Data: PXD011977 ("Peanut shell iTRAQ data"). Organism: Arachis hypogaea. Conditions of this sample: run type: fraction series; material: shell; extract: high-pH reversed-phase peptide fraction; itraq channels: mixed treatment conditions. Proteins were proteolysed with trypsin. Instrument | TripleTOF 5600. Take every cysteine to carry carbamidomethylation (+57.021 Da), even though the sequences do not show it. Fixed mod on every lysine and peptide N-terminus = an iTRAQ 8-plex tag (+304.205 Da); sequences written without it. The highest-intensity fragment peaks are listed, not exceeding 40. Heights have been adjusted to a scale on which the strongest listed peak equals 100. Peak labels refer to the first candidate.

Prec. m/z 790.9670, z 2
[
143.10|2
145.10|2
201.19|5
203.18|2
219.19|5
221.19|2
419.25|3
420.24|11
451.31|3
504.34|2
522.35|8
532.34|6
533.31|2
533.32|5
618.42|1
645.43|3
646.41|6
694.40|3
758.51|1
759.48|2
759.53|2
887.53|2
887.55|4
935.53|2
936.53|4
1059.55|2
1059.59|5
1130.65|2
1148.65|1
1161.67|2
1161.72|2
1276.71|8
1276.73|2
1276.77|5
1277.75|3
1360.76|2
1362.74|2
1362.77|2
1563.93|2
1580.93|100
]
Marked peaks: 451.31 (y1 +K), 522.35 (y2 +A), 694.40 (y4 +GD), 935.53 (y6 +LQ), 1161.72 (y8 +LI), 420.24 (b1 +N[Deamidated]), 533.32 (b2 +L), 646.41 (b3 +I), 759.48 (b4 +L), 887.55 (b5 +Q), 1059.59 (b7 +GD), 1130.65 (b8 +A), 504.34 (y2-18), 618.42 (a3), 1580.93 (precursor)
ID: N[Deamidated]LILQGDAK
P(correct): 99%
Alternatives: none found
Modified residues: deamidation on N1
Molecular formula: C56[13C]14H121N17[15N]2O21
Calculated monoisotopic mass: 1579.9395 Da
Error: -12.7 ppm
Intensity explained: 68%
Backbone bonds with an ion: 7 of 8
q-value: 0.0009